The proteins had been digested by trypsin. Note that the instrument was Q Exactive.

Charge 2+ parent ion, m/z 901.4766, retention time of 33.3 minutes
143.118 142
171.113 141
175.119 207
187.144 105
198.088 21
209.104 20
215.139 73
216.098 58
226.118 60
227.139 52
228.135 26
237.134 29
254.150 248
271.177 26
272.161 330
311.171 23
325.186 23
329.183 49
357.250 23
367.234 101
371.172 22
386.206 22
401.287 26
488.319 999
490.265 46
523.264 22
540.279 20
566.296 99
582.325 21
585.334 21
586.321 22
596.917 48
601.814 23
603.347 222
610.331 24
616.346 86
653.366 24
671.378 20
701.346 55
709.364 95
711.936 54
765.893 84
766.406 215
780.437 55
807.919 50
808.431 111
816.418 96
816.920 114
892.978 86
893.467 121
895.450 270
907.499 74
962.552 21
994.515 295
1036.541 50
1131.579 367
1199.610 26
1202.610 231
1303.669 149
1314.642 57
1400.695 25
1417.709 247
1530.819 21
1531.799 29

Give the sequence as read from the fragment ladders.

For the precursor at m/z 901.4766 in charge state 2+, the neutral mass is 1800.939 Da.

Stepping through the y ions from the C-terminus, beginning from water plus a proton (19.018):
y1 175.119: +156.101 = R
y3 401.287: +226.168 = perhaps L/I + L/I
y4 488.319: +87.032 = S
y5 603.347: +115.028 = perhaps D
y6 766.406: +163.059 = Y
y7 895.450: +129.044 = E
y8 994.515: +99.065 = V
y9 1131.579: +137.064 = H
y10 1202.610: +71.031 = A
y11 1303.669: +101.059 = T
y12 1417.709: +114.040 = N
Interval from the last y ion to the full peptide (MH+): 384.24 = a gap (residues unknown)

b ladder, starting at 1.007 for a proton, read from the N-terminus:
b2 171.113: +170.106 = a gap that may be A + V, or G + L/I (this step gives no order)
b3 272.161: +101.048 = T
b 671.378: +399.217 = a gap (residues unknown)
b 808.431: +137.053 = H
b 907.499: +99.068 = V
b 1036.541: +129.042 = E
b 1199.610: +163.069 = Y
b 1314.642: +115.032 = perhaps D

From b 272.161, y 1417.709 and the neutral mass: 113.08 = L/I

These singly charged ions give only part of the sequence: <gap 170.106>TLNTAHVEY<gap 115.032>S<gap 226.168>R. Each L may be isoleucine.

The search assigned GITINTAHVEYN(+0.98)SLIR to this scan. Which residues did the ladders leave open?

The gap of 170.106 is GI, calculated 170.106.
The gap of 115.032 is N(+0.98), calculated 115.027.
The gap of 226.168 is LI, calculated 226.168.
Whole peptide: calculated 1800.937 Da, measured 1800.939.

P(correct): 99%
Annotation: a2 at 143.118, b2 at 171.113, y1 at 175.119, IT-CO internal at 187.144, NT-H2O internal at 198.088, AH internal at 209.104, IT internal at 215.139, NT internal at 216.098, IN internal at 228.135, HV internal at 237.134, b3-H2O at 254.150, y2-NH3 at 271.177, b3 at 272.161, TIN-H2O internal at 311.171, TIN internal at 329.183, b4-H2O at 367.234, y3 at 401.287, y4 at 488.319, y9++ at 566.296, b6-H2O at 582.325, y5-H2O at 585.334, y5-NH3 at 586.321, y10++ at 601.814, y5 at 603.347, b7-H2O at 653.366, b7 at 671.378, b13++ at 701.346, y12++ at 709.364, y13++ at 765.893, y6 at 766.406, a8 at 780.437, y14-NH3++ at 807.919, b8 at 808.431, y14++ at 816.418, y14++ iso1 at 816.920, precursor-NH3++ at 892.978, y7 at 895.450, b9 at 907.499, y8 at 994.515, b10 at 1036.541, y9 at 1131.579, b11 at 1199.610, y10 at 1202.610, y11 at 1303.669, b12 at 1314.642, y12-NH3 at 1400.695, y12 at 1417.709, y13 at 1530.819